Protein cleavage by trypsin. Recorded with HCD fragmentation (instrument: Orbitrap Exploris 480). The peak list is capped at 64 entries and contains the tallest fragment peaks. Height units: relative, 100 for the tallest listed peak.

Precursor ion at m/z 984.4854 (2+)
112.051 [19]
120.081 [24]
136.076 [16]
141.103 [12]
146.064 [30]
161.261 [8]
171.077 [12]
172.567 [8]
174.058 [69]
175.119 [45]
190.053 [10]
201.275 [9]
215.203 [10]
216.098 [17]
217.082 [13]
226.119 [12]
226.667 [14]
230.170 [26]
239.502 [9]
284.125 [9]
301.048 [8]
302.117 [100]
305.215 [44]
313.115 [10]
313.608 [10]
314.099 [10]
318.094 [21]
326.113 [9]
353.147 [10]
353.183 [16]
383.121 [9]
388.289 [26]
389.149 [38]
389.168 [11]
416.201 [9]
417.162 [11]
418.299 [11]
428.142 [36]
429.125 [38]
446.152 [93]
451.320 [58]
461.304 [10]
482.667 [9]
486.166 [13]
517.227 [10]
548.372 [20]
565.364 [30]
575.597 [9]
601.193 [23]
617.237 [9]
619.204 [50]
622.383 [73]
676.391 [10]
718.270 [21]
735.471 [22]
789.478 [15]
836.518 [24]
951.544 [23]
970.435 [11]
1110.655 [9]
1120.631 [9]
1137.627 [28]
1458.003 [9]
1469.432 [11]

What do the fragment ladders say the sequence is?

The precursor has m/z 984.4854 and charge 2+, which gives a neutral mass of 1966.956 Da.

For the y series, read from the C-terminus and start from water plus a proton (19.018):
y1 451.320: +432.302 = K(+304.21)
y2 565.364: +114.044 = N
y3 622.383: +57.019 = G
y4 735.471: +113.088 = L/I
y5 836.518: +101.047 = T
y6 951.544: +115.026 = D
y7 1137.627: +186.083 = W
Intact peptide (MH+) less the final y ion: 830.34 = an unread stretch

b ladder from the N-terminus, baseline proton = 1.007:
b1 174.058: +173.051 = M with the terminal +42.01
b2 302.117: +128.059 = Q
b3 389.149: +87.032 = S
b5 619.204: +230.055 = a mass that would fit D + D
b6 718.270: +99.066 = V

Between the cleavages of b 718.270 and y 1137.627, by the precursor mass: 113.07 = L/I

These singly charged ions give only part of the sequence: (+42.01)-MQS<230.055>VLWDTLGNK(+304.21). Read L as L or I.

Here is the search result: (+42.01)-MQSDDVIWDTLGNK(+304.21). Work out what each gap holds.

Gap 230.055 -> DD (230.054)
Whole peptide: calculated 1966.963 Da, measured 1966.956.

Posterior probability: 99%
Peak assignments: [(302.117, "b2"), (446.152, "int QSDD"), (622.383, "y3"), (174.058, "b1"), (451.320, "y1"), (619.204, "b5"), (305.215, "tag ion"), (389.149, "b3"), (146.064, "a1"), (565.364, "y2"), (1137.627, "y7"), (836.518, "y5"), (951.544, "y6"), (601.193, "b5-H2O"), (735.471, "y4"), (718.270, "b6"), (318.094, "int SDD"), (216.098, "int QS"), (486.166, "b4-H2O"), (217.082, "int DT"), (417.162, "int SDDV")]